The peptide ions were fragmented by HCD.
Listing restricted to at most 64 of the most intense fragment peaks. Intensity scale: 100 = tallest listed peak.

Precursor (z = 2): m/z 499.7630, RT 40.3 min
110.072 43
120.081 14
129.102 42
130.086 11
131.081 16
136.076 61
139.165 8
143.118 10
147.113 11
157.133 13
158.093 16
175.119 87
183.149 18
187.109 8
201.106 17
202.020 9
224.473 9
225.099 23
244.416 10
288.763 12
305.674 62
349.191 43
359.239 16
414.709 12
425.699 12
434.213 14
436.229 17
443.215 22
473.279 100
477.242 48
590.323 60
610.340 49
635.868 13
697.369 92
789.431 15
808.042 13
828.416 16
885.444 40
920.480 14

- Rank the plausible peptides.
  LGMSHNAIR - confident

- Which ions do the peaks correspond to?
  110.07 immonium H; 143.12 a2; 158.09 y1-NH3; 175.12 y1; 225.10 internal SH; 305.67 y5^2; 349.19 y6^2; 359.24 y3; 414.71 y7^2; 434.21 y8-H2O^2; 436.23 internal HNAI; 443.22 y8^2; 473.28 y4; 610.34 y5; 697.37 y6; 828.42 y7; 885.44 y8

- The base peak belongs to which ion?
  m/z 473.279 is labelled y4, which refers to the last 4 residues (NAIR), charge 1+.